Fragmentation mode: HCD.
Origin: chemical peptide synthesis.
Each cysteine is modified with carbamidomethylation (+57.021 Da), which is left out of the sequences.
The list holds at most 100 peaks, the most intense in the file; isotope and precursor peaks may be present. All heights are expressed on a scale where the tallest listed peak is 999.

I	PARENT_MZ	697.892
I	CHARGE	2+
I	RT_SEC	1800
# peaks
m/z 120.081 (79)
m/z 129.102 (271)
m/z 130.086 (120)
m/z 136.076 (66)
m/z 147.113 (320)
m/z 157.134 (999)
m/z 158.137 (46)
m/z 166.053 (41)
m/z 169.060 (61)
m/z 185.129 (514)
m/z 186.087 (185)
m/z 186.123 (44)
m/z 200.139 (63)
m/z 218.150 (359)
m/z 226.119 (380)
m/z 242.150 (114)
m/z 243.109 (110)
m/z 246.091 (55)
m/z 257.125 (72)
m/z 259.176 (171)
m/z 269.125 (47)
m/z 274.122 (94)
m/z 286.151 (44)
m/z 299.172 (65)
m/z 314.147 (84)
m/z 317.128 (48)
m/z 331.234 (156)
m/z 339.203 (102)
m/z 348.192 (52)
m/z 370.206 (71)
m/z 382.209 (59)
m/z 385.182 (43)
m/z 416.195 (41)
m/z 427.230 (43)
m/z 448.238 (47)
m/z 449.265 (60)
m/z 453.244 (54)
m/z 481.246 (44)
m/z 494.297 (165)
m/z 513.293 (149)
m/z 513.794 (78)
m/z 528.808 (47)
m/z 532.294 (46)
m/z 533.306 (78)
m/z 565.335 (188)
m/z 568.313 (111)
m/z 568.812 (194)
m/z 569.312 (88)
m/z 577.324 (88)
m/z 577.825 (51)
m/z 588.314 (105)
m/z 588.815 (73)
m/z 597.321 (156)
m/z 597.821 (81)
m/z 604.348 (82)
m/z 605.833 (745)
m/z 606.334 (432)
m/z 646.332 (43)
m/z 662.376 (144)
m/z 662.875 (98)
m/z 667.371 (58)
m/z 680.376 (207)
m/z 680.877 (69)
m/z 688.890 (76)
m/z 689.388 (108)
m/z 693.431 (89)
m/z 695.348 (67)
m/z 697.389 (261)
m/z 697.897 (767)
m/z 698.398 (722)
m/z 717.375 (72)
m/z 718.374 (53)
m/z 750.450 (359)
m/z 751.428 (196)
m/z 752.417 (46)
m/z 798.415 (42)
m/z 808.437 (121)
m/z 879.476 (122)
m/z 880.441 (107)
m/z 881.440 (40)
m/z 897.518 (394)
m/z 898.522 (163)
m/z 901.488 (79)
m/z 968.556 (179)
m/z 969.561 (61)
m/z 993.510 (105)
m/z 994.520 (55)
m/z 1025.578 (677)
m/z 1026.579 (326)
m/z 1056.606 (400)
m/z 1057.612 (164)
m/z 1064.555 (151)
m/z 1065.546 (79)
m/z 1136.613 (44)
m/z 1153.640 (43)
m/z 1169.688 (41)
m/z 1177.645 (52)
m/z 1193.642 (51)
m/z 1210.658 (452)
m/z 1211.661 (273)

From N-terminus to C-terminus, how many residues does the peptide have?
Residue count: 14.

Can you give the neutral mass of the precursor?
A neutral mass of 1393.769 Da follows from (m/z − 1.00728) × 2.

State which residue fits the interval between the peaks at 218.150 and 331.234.
The spacing of 113.084 matches leucine or isoleucine (L/I), whose residue mass is 113.084.

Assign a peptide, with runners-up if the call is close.
1. AIGQGAFGKAYLAK (0.99)

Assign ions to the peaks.
* 120.081 = Imm-F
* 129.102 = y1-H2O
* 130.086 = y1-NH3
* 136.076 = Imm-Y
* 147.113 = y1
* 157.134 = a2
* 158.137 = a2 isotope
* 185.129 = b2
* 186.087 = internal GQ
* 186.123 = internal GK
* 200.139 = y2-H2O
* 218.150 = y2
* 242.150 = b3
* 243.109 = internal GQG
* 257.125 = internal QGA
* 299.172 = internal IGQ
* 314.147 = internal GQGA
* 331.234 = y3
* 348.192 = internal AYL
* 370.206 = b4
* 427.230 = b5
* 449.265 = y8²⁺
* 481.246 = b6-NH3
* 494.297 = y4
* 513.293 = y10²⁺
* 513.794 = y10²⁺ isotope
* 565.335 = y5
* 568.812 = y11-NH3²⁺
* 569.312 = y11-NH3²⁺ isotope
* 577.324 = y11²⁺
* 577.825 = y11²⁺ isotope
* 597.321 = y12-NH3²⁺
* 597.821 = y12-NH3²⁺ isotope
* 605.833 = y12²⁺
* 606.334 = y12²⁺ isotope
* 662.376 = y13²⁺
* 662.875 = y13²⁺ isotope
* 688.890 = prec-H2O²⁺
* 689.388 = prec-H2O²⁺ isotope
* 693.431 = y6
* 697.897 = prec²⁺
* 698.398 = prec²⁺ isotope
* 750.450 = y7
* 897.518 = y8
* 898.522 = y8 isotope
* 901.488 = b10
* 968.556 = y9
* 969.561 = y9 isotope
* 1025.578 = y10
* 1026.579 = y10 isotope
* 1064.555 = b11
* 1136.613 = y11-NH3
* 1153.640 = y11
* 1177.645 = b12
* 1193.642 = y12-NH3
* 1210.658 = y12
* 1211.661 = y12 isotope

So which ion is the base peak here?
The peak at m/z 157.134 is the ion a2, which here means the first 2 residues (AI), charge 1+, minus CO.